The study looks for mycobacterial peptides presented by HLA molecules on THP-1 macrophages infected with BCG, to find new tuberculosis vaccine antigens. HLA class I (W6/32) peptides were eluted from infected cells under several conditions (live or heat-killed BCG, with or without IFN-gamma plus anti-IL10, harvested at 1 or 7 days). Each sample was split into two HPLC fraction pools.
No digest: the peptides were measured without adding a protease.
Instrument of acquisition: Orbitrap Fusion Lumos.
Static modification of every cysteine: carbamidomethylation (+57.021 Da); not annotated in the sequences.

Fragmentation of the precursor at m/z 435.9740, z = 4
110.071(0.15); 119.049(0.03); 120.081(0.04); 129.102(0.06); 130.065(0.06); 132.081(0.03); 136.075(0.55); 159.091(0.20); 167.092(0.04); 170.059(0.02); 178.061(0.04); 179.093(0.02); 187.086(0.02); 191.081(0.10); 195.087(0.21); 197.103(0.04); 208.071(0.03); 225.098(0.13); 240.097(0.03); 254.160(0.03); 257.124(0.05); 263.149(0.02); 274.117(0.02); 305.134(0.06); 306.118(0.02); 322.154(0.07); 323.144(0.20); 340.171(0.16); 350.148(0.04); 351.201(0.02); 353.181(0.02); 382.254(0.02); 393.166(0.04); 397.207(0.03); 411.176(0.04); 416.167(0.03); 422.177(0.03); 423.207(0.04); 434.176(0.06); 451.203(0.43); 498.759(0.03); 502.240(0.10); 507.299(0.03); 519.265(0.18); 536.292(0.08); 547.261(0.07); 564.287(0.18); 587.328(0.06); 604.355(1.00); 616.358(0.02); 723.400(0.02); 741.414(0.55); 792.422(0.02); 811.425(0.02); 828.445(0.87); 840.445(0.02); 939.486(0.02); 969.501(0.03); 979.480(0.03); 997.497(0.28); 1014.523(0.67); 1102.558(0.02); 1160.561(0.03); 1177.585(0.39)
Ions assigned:
y3+ +KFG: 351.201
y4+ +R: 507.299
y5+ +P: 604.355
y6+ +H: 741.414
y7+ +S: 828.445
y8+ +W: 1014.523
y9+ +Y: 1177.585
b2+ +GH: 195.087
b3+ +Q: 323.144
b4+ +Q: 451.203
b5+ +L: 564.287
y5-NH3+: 587.328
y7-NH3+: 811.425
y8-NH3+: 997.497
y8-H2O++: 498.759
y9-NH3+: 1160.561
b3-H2O+: 305.134
b3-NH3+: 306.118
b4-NH3+: 434.176
b5-NH3+: 547.261
a2+: 167.092
a4+: 423.207
a5+: 536.292
SH-CO internal: 197.103
SH internal: 225.098
PR internal: 254.160
QQ internal: 257.124
WS internal: 274.117
YW-CO internal: 322.154
YW internal: 350.148
PRK internal: 382.254
WSH-H2O internal: 393.166
WSH internal: 411.176
imm(H): 110.071
imm(F): 120.081
imm(Y): 136.075
imm(W): 159.091
Best hit: GHQQLYWSHPRKFG
Assignment confidence: 99%
Formula: C81H113N25O19 | Protein: Small ribosomal subunit protein uS14 (RPS29, P62273) | Observed mass: 1739.867 Da | Order not shown by the fragments: G1-H2, K12-G14